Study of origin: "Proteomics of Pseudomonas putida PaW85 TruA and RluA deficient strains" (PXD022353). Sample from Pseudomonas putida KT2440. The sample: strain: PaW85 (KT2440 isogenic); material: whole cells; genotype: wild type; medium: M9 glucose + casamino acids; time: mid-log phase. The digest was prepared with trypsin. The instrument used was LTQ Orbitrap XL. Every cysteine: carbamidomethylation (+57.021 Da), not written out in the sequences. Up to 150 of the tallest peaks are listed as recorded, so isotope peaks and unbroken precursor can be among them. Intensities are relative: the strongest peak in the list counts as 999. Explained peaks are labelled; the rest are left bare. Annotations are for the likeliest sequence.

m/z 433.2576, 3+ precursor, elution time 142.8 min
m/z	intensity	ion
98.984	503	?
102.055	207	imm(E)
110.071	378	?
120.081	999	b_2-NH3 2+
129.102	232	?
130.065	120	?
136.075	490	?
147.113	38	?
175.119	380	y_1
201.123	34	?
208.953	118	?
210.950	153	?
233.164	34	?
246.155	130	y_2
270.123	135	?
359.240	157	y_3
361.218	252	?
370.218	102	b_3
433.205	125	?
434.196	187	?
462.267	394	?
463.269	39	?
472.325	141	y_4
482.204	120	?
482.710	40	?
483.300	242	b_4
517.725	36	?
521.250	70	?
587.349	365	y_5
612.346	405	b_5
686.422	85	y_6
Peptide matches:
* RVNLEVDLLAR | fair
* RVNLEVDLIAR | speculative
Leucine and isoleucine cannot be told apart here.
Neutral mass: 1296.751 Da